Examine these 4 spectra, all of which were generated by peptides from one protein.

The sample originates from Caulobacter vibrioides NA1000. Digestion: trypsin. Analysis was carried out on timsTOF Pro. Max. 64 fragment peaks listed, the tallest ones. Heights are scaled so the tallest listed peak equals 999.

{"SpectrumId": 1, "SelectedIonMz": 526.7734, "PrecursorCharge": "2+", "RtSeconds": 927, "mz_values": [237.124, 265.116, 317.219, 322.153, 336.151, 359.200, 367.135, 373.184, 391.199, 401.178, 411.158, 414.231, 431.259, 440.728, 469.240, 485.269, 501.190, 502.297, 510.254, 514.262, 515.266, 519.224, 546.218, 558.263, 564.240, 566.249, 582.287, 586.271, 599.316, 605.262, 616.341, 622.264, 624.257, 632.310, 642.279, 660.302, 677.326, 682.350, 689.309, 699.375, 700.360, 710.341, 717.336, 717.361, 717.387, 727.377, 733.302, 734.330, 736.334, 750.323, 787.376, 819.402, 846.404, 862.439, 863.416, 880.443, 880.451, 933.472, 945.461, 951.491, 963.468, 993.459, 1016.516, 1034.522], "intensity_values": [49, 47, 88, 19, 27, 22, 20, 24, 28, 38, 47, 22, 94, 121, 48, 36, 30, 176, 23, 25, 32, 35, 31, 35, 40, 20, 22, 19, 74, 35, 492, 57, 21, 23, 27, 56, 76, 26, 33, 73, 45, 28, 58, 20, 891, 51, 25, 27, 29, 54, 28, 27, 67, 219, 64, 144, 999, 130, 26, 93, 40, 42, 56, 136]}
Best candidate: TAYTNANLGK, probability 99%
Identified fragments: 880.451 = y8, 717.387 = y7, 616.341 = y6, 862.439 = y8-H2O, 502.297 = y5, 933.472 = y9-H2O, 440.728 = y8(2+), 431.259 = y4, 951.491 = y9, 317.219 = y3, 599.316 = y6-NH3, 699.375 = y7-H2O, 863.416 = y8-NH3, 237.124 = int. YT-CO, 265.116 = int. YT, 700.360 = y7-NH3, 401.178 = int. TNAN, 485.269 = y5-NH3, 605.262 = b6-NH3, 736.334 = b7, 336.151 = b3, 359.200 = y7(2+), 414.231 = y4-NH3

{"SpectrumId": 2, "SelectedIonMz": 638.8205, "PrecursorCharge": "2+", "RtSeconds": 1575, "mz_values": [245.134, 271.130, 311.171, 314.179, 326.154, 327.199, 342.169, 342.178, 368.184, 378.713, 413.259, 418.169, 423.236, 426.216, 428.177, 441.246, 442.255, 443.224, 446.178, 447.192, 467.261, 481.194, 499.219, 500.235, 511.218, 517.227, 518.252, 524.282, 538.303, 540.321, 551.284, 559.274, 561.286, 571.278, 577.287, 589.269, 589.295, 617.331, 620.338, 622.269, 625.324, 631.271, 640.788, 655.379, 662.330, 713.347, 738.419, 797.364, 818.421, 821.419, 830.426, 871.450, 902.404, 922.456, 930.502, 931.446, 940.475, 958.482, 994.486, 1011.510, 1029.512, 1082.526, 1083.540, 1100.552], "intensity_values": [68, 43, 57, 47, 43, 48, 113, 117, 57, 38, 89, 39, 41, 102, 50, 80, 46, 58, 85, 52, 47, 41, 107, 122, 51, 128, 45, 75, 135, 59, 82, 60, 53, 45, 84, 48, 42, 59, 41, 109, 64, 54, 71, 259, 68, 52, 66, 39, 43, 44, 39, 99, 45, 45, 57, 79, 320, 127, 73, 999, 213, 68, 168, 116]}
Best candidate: VNGAVTITDSAAAS, probability 99%
Identified fragments: 1011.510 = b11-H2O, 940.475 = b10-H2O, 655.379 = b7, 1029.512 = b11, 1083.540 = b12-NH3, 958.482 = b10, 342.178 = b4, 1100.552 = b12, 622.269 = y7, 871.450 = b9, 441.246 = b5, 524.282 = b6-H2O, 738.419 = b8-H2O, 423.236 = b5-H2O

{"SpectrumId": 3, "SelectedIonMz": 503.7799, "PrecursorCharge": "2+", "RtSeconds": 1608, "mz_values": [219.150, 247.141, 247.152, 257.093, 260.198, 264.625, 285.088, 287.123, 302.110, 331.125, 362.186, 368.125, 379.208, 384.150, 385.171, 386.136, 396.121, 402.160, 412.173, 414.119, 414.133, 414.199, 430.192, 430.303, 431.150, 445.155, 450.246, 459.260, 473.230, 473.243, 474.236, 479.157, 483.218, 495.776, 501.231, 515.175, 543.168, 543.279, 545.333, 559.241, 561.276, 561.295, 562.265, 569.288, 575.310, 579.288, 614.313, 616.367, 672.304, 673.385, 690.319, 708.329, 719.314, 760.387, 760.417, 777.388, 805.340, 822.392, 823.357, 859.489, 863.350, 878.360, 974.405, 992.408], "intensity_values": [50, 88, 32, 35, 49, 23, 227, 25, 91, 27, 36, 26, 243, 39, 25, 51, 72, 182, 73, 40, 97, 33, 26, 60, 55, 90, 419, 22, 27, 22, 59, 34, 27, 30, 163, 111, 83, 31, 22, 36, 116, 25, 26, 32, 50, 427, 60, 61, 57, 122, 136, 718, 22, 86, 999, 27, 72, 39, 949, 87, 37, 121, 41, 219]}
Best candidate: FVSGADAVIK, probability 99%
Identified fragments: 760.417 = y8, 673.385 = y7, 247.141 = b2, 859.489 = y9, 616.367 = y6, 430.303 = y4, 219.150 = a2, 260.198 = y2, 559.241 = b6-H2O, 331.125 = int. SGAD, 545.333 = y5

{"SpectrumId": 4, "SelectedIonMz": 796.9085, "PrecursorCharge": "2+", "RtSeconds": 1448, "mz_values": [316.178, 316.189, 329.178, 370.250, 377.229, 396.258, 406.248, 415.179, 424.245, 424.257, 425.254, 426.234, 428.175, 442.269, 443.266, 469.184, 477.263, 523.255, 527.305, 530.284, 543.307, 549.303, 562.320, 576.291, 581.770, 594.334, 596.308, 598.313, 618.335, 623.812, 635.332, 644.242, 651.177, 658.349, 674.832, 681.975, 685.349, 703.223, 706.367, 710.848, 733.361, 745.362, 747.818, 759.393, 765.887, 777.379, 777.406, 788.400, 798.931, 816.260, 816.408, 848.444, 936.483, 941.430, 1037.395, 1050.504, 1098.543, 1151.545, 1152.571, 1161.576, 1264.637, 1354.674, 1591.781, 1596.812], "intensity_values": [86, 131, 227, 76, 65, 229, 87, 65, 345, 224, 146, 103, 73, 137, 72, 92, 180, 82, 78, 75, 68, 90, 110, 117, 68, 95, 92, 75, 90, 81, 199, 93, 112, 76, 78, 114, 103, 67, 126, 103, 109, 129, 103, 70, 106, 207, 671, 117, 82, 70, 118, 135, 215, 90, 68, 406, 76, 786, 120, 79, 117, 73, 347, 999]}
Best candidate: GAVTITDSAAASATTAGK, probability 99%
Identified fragments: 1151.545 = y13, 777.406 = y9, 1050.504 = y12, 329.178 = b4, 424.257 = b5-H2O, 635.332 = y7, 477.263 = y5, 442.269 = b5, 848.444 = y10, 745.362 = b8, 706.367 = y8, 816.408 = b9, 576.291 = y13(2+), 788.400 = precursor-NH3(2+), 1264.637 = y14, 623.812 = y14-H2O(2+), 674.832 = y15-NH3(2+), 658.349 = b7, 1098.543 = b13-H2O, 530.284 = y6-H2O, 759.393 = y9-H2O, 543.307 = b6

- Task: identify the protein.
  S-layer protein (rsaA, P35828).

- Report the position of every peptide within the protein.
  TAYTNANLGK (10-19), VNGAVTITDSAAAS (475-488), GAVTITDSAAASATTAGK (477-494), FVSGADAVIK (997-1006).

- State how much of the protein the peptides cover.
  The coverage comes to 40 of 1026 residues, or 4%.